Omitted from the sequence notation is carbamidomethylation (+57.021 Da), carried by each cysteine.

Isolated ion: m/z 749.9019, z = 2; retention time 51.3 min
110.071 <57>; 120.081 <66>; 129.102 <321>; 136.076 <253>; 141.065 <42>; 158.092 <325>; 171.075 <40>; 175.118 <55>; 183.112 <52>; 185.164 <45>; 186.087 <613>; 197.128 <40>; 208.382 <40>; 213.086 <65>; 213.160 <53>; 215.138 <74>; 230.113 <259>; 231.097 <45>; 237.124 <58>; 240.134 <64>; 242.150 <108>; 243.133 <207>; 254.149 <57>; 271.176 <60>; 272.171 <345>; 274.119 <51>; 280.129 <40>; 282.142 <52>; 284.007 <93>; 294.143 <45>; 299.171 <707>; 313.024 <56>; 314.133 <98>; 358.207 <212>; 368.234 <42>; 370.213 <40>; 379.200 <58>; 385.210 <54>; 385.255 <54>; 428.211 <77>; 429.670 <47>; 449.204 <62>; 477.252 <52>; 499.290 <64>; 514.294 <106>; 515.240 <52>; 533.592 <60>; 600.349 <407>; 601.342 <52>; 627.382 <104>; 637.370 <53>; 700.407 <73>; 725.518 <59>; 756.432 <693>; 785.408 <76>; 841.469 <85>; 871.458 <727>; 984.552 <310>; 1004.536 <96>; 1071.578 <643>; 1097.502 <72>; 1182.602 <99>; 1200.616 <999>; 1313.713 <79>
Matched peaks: 175.12 [y(1) +R], 272.17 [y(2) +P], 385.26 [y(3) +L], 499.29 [y(4) +N], 600.35 [y(5) +T], 756.43 [y(7) +GV], 871.46 [y(8) +D], 984.55 [y(9) +L], 1071.58 [y(10) +S], 1200.62 [y(11) +E], 1313.71 [y(12) +I], 186.09 [b(2) +NA], 299.17 [b(3) +I], 428.21 [b(4) +E], 515.24 [b(5) +S], 368.23 [y(3)-NH3], 370.21 [y(7)-NH3++], 1182.60 [y(11)-H2O], 282.14 [b(3)-NH3], 1097.50 [b(11)-NH3], 158.09 [a(2)], 271.18 [a(3)], 215.14 [int. IE-CO], 243.13 [int. IE], 385.21 [int. LDGV]
Candidates:
- NAIESLDGVTNLPR | fairly high
Modifications: none | Precursor mass error: +7.0 ppm | Matched intensity: 68% | Bond coverage: 11 of 13 | Protein match: Geranylgeranyl transferase type-2 subunit alpha (RABGGTA, Q92696) | Location: 496-509 | Organism: Homo sapiens | Measured neutral mass: 1497.789 Da

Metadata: The sample under study is from Homo sapiens. The fragments were produced by HCD.